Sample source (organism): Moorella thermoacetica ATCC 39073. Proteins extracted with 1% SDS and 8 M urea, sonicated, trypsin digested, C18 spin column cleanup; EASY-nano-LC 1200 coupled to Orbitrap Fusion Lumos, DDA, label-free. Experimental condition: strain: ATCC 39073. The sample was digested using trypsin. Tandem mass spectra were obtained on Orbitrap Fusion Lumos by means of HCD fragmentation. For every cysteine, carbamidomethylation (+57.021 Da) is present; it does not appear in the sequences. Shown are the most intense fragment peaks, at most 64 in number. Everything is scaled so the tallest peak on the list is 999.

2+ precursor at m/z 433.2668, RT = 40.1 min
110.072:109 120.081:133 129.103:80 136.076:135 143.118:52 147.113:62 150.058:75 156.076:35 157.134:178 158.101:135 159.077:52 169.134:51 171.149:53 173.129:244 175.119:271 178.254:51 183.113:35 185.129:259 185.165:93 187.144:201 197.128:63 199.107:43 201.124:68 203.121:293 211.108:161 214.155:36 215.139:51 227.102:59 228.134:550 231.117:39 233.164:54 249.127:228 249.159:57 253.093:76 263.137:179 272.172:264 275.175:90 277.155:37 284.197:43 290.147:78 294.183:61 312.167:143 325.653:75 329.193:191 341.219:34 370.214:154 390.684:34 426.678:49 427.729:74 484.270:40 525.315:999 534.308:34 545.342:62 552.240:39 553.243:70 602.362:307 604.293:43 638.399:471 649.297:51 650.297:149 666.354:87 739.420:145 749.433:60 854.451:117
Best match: VQLPVPGR (0.98)
Monoisotopic mass: 864.5181 Da; Error: +1.1 ppm; Intensity explained: 36%; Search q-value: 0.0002; Neutral mass: 864.519 Da; Residues whose order the peaks leave open: V1-Q2, P4-V5, P6-G7
Peak annotations: 525.315 y5, 228.134 b2, 638.399 y6, 175.119 y1, 329.193 y3, 211.108 b2-NH3, 312.167 y3-NH3, 294.183 int. PVP, 749.433 y7-NH3, 341.219 b3
Likely interfering peptide: MVVIDHGGLVTR, charge 3, m/z 432.91; its peaks: 231.117 b2, 545.342 y5, 602.362 y6, 739.420 y7, 854.451 y8